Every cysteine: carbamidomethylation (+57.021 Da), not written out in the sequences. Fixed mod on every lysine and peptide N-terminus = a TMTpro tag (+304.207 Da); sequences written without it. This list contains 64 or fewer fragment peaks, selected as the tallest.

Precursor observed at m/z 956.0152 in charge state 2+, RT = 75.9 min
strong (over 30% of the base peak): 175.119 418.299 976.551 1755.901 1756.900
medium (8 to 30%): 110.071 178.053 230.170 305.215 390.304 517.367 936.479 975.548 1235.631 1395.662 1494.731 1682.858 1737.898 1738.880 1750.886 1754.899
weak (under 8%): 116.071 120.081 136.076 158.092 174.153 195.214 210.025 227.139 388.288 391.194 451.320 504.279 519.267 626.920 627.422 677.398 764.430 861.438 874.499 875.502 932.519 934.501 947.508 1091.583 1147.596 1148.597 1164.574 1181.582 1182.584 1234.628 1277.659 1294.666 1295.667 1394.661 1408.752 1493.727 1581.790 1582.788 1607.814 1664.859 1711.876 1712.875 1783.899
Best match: LVCSGDTGSLILTDR - 99%
Theoretical neutral mass: 1910.0104 Da
Mass error: +2.9 ppm
Bond coverage: 11 of 14
Taxon: Mus musculus
Neutral mass: 1910.016 Da
Identified fragments:
175.12 → y1+
418.30 → b1+
976.55 → y9+ iso1
975.55 → y9+
517.37 → b2+
305.22 → intact tag
390.30 → a1+
936.48 → b6+
1394.66 → y13+
947.51 → p-NH3++
1493.73 → y14+
677.40 → b3+
1234.63 → y12+
504.28 → y4+
1295.67 → b10+ iso1
1182.58 → b9+ iso1
1181.58 → b9+
1294.67 → b10+
1147.60 → y11+
158.09 → y1-NH3+
874.50 → y8+
391.19 → y3+
764.43 → b4+

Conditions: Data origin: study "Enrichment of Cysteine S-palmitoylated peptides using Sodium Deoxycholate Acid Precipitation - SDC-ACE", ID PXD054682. The study covers Acyrthosiphon pisum and Mus musculus. Experimental condition: material: tissue membrane protein fraction (pooled TMT mix of six tissues); tmt channels: kidney, heart, brain, liver, brown adipose tissue, white adipose tissue (2 replicates each), tissue mixture; extract: SDC-ACE enriched de-palmitoylated peptides; method: TMTpro labelling, high pH RP fractionation, Orbitrap Exploris 480, HCD; fraction: high pH fraction 04. The peptides come from proteins digested with trypsin. Fragmentation technique: HCD.